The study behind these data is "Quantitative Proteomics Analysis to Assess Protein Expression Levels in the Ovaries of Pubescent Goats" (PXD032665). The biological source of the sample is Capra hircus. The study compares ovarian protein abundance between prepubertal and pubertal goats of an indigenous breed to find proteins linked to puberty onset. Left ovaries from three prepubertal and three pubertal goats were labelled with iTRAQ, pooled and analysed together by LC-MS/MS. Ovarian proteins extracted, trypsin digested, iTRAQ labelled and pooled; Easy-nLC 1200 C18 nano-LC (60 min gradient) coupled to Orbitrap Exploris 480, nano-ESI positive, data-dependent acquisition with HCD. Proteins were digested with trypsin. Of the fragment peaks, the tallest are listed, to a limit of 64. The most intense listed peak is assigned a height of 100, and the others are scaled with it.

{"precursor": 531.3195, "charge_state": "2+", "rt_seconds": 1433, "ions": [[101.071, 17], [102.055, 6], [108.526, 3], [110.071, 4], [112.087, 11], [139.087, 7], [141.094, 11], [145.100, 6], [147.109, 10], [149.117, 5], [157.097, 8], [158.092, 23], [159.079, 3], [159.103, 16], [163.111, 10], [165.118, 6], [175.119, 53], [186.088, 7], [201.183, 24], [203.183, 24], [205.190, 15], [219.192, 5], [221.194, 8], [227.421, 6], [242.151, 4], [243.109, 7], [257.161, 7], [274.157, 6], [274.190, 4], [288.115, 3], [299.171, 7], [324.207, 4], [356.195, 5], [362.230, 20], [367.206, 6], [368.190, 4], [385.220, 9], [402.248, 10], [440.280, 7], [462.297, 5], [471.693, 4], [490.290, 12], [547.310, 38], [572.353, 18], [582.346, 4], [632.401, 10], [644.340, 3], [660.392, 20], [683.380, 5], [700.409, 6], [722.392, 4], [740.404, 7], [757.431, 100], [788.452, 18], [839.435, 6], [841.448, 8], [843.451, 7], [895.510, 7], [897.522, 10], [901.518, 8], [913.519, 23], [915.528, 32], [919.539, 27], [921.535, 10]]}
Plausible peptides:
* (itraq8)-GQGIQVR (prob. 0.80)
* (itraq8)-GQGLQVR (prob. 0.20)
Leucine and isoleucine cannot be told apart here.
Precursor neutral mass: 1060.624 Da
Assignments for the first candidate: 175.12 -> y1; 274.19 -> y2; 402.25 -> y3; 572.35 -> y5; 700.41 -> y6; 362.23 -> b1; 490.29 -> b2; 547.31 -> b3; 660.39 -> b4; 788.45 -> b5; 158.09 -> y1-NH3; 257.16 -> y2-NH3; 385.22 -> y3-NH3; 683.38 -> y6-NH3; 462.30 -> a2; 632.40 -> a4; 299.17 -> QGI internal; 101.07 -> immonium Q; 112.09 -> immonium R-NH3